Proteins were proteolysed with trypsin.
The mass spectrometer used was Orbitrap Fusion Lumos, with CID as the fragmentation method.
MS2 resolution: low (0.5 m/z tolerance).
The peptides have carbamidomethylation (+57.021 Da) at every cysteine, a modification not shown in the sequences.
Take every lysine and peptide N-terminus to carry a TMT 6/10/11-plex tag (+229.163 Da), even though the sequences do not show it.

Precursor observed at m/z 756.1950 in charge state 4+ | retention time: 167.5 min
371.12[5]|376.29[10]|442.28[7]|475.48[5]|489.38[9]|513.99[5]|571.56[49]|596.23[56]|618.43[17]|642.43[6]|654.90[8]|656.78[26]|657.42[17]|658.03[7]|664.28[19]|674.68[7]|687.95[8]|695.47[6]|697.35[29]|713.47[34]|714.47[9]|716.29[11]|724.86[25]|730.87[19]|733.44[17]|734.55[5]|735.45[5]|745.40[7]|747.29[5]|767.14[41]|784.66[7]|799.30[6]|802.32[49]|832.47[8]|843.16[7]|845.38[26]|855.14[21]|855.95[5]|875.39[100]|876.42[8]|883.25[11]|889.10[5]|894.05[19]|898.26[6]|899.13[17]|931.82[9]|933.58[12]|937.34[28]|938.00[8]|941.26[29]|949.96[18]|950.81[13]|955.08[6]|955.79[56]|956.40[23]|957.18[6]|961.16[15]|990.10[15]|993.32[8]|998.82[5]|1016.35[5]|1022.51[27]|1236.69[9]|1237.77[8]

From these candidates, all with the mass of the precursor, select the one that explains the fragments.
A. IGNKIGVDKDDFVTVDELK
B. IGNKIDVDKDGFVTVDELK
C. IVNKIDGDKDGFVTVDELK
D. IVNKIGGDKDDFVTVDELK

Candidate C. Count the b and y ions that match: 15 for A, 18 for B, 22 for C and 17 for D.

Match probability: 99%
Annotated peaks:
376.29	y1
442.28	b2
489.38	y2
513.99	b5++
571.56	b6++
596.23	b10+++
618.43	y3
657.42	b8++
664.28	b12+++
697.35	b13+++
730.87	b14+++
733.44	y4
734.55	y4 M+1
802.32	b16+++
832.47	y5
845.38	b17+++
855.14	y11++
933.58	y6
941.26	y13++
1236.69	y9
1237.77	y9 M+1